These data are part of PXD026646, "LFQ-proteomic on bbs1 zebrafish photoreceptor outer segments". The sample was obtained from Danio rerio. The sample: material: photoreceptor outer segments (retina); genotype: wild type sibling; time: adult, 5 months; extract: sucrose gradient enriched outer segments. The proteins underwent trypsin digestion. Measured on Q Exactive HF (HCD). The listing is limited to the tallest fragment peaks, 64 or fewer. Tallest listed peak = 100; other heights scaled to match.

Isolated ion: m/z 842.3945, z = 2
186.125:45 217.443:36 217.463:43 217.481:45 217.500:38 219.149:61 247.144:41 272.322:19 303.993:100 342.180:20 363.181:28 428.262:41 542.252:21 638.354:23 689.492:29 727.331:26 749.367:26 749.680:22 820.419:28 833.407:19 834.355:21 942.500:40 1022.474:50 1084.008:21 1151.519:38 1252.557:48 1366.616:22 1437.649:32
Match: VFANTEDSAC[+57.0215]LLGMR [99%]
Modifications: carbamidomethylation on C10
Molecular formula: C70H114N20O24S2
Calculated mass: 1682.7756 Da
Explained intensity: 35%
Bonds covered: 7 of 14
Measured neutral mass: 1682.774 Da
Order not fixed by the main ion series: V1-F2, D7-S8, A9-L12, G13-R15
Explained peaks: 219.149: a_2, 1022.474: y_9, 1252.557: y_11, 247.144: b_2, 1151.519: y_10, 1437.649: y_13, 820.419: y_7, 363.181: y_3, 1366.616: y_12